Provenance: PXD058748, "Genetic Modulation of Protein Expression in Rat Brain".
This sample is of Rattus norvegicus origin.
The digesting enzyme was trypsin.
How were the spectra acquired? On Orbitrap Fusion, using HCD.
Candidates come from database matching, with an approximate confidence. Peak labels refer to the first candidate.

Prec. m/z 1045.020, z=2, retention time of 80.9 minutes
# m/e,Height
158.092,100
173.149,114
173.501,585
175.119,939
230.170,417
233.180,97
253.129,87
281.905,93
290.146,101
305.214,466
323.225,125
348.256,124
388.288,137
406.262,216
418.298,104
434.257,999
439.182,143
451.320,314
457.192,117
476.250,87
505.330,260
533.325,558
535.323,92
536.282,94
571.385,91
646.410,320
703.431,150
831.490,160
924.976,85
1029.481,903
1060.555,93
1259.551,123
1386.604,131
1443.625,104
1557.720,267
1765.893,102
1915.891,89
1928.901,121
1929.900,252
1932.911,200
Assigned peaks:
| m/z | ion |
|---|---|
| 158.092 | y1-17 |
| 175.119 | y1 |
| 290.146 | y2 |
| 305.214 | tag ion |
| 406.262 | a1 |
| 434.257 | b1 |
| 505.330 | a2 |
| 533.325 | b2 |
| 536.282 | y4 |
| 646.410 | b3 |
| 703.431 | b4 |
| 831.490 | b6 |
| 1029.481 | y8 |
| 1060.555 | b8 |
| 1386.604 | y12 |
| 1443.625 | y13 |
Proposed sequence: [TMTpro]-EVLGGANDGC[Carbamidomethyl]LYVFDR (confidence 99%)
Modified residues: a TMTpro tag on the N-terminus and carbamidomethylation on C10
Calculated mass: 2088.0271 Da
Intensity explained: 59%
Bonds covered: 9 of 15
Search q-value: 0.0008
Organism: Rattus norvegicus
Measured neutral mass: 2088.025 Da
Stretches of unproven order: G5-A6, N7-D8, G9-Y12, V13-F14